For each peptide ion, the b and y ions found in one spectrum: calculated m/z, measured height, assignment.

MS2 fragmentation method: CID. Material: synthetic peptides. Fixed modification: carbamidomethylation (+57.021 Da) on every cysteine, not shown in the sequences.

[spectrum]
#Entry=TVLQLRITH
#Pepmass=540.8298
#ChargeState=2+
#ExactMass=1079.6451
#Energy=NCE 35
#Peak m/z,I,Annotation
440.772,999,y7(2+)
925.583,509,b8
880.536,410,y7
639.394,270,y5
767.452,270,y6
526.310,170,y4
824.535,170,b7
201.123,120,b2
490.306,90,y8(2+)
711.451,90,b6
156.077,80,y1
463.295,80,b8(2+)
384.230,70,y6(2+)
257.124,60,y2
442.266,50,b4
314.207,40,b3
370.208,40,y3
263.658,30,y4(2+)
555.350,20,b5

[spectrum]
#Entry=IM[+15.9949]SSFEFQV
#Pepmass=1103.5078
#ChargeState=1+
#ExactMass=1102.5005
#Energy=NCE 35
#Peak m/z,I,Annotation
986.429,999,b8
858.370,480,b7
711.302,330,b6
843.388,190,y7
582.259,70,b5
669.324,70,y5
522.256,40,y4
393.213,30,y3
756.356,30,y6
990.424,30,y8
435.191,20,b4

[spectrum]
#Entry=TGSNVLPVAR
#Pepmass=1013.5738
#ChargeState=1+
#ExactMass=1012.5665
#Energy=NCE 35
#Peak m/z,I,Annotation
442.277,999,y4
555.361,649,y5
768.425,350,b8
572.304,290,b6
459.220,260,b5
654.430,250,y6
855.505,180,y8
912.526,180,y9
839.462,170,b9
669.357,50,b7
360.151,30,b4

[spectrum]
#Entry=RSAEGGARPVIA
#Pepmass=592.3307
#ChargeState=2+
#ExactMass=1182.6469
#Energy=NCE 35
#Peak m/z,I,Annotation
740.441,999,y8
547.807,908,b11(2+)
393.204,897,b8(2+)
444.220,659,b4
1027.553,601,y11
491.265,454,b10(2+)
940.521,227,y10
629.300,204,b7
399.260,182,y4
785.401,182,b8
558.263,159,b6
869.484,114,y9
315.178,79,b3
203.139,68,y2
514.280,57,y11(2+)
683.420,57,y7
441.731,45,b9(2+)
501.242,45,b5
555.361,45,y5
626.398,34,y6
981.522,34,b10
244.140,23,b2
342.214,23,y7(2+)
370.724,23,y8(2+)
470.764,23,y10(2+)

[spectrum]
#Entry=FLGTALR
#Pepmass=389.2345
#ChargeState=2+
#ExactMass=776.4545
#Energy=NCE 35
#Peak m/z,I,Annotation
517.309,999,y5
261.160,579,b2
359.240,50,y3
460.288,40,y4
630.393,40,y6
318.181,30,b3
288.203,20,y2
419.229,20,b4

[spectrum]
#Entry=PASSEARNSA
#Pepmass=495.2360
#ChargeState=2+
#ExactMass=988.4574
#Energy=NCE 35
#Peak m/z,I,Annotation
821.375,999,y8
450.712,360,b9(2+)
518.268,360,y5
892.412,250,y9
734.343,240,y7
169.097,180,b2
472.204,160,b5
647.311,160,y6
256.129,100,b3
407.196,100,b8(2+)
447.231,90,y4
699.342,60,b7
343.161,30,b4
543.241,30,b6
813.385,30,b8
350.175,20,b7(2+)
411.191,20,y8(2+)
177.087,10,y2
446.710,10,y9(2+)

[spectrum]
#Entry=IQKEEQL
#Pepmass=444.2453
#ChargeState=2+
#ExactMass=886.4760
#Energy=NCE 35
#Peak m/z,I,Annotation
646.341,999,y5
378.698,614,b6(2+)
242.150,438,b2
387.703,386,y6(2+)
756.389,333,b6
370.245,263,b3
628.330,175,b5
774.399,175,y6
260.160,70,y2
323.674,70,y5(2+)
132.102,53,y1
499.287,53,b4
314.669,18,b5(2+)
518.246,18,y4